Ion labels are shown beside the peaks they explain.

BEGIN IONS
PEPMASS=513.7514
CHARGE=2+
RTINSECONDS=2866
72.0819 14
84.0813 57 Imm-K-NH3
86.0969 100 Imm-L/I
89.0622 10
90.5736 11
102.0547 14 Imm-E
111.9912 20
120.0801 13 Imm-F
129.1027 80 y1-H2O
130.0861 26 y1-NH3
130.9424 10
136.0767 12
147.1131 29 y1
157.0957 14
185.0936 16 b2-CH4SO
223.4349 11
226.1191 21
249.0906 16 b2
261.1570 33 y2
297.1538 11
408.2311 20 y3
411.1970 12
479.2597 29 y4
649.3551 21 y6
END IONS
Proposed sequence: M[Oxidation]TEGLAFNK - near certain
Calculated monoisotopic mass: 1025.4852 Da | Error: +3.0 ppm | Intensity explained: 76% | Backbone bonds with an ion: 6 of 8 | Organism: Streptococcus pneumoniae | Residues whose order the peaks leave open: M1-T2, G4-L5

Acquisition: Organisms in this study: Streptococcus pneumoniae TIGR4 and Streptococcus pneumoniae D39. The proteins had been digested by trypsin. Spectrometer: Q Exactive HF.